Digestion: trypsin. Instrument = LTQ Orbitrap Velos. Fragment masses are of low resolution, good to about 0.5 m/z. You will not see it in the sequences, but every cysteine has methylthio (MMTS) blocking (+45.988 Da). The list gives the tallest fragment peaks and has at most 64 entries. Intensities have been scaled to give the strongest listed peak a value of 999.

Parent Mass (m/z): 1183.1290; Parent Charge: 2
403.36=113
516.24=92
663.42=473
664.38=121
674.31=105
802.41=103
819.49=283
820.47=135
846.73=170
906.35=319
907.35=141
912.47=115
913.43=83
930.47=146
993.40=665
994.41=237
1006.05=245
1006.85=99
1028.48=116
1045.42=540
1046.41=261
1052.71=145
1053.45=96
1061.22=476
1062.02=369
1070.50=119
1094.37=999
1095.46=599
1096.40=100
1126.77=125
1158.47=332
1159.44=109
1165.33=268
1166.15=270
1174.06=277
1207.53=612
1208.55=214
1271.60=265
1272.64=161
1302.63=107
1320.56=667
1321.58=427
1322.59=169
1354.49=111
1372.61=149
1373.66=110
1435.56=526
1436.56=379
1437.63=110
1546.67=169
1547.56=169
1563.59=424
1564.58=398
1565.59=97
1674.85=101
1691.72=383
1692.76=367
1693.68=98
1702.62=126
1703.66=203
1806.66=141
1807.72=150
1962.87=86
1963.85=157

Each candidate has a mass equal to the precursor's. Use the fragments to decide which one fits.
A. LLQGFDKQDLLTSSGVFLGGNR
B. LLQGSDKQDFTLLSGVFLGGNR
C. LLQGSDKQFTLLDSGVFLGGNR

A fits best. The counts of b and y ions that match are 28 for A, 14 for B and 13 for C.

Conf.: confident
Ions assigned:
  1094.37 y11+
  1320.56 y13+
  993.40 y10+
  1207.53 y12+
  1095.46 y11+ 13C
  1045.42 b9+
  1435.56 y14+
  663.42 y6+
  1321.58 y13+ 13C
  1563.59 y15+
  1564.58 y15+ 13C
  1691.72 y16+
  1436.56 y14+ 13C
  1692.76 y16+ 13C
  1158.47 b10+
  906.35 y9+
  819.49 y8+
  1174.06 p-H2O++
  1271.60 b11+
  1046.41 b9+ 13C
  1006.05 y19++
  994.41 y10+ 13C
  1208.55 y12+ 13C
  1547.56 b14+ 13C
  1546.67 b14+
  1272.64 b11+ 13C
  1372.61 b12+
  930.47 b8+
  907.35 y9+ 13C
  820.47 y8+ 13C
  1126.77 y21++
  664.38 y6+ 13C
  1028.48 b9-NH3+
  912.47 b8-H2O+
  1373.66 b12+ 13C
  1159.44 b10+ 13C
  1302.63 y13-H2O+
  674.31 b6+
  802.41 b7+
  1674.85 y16-NH3+ or a16+
  516.24 y5+
  1962.87 b18+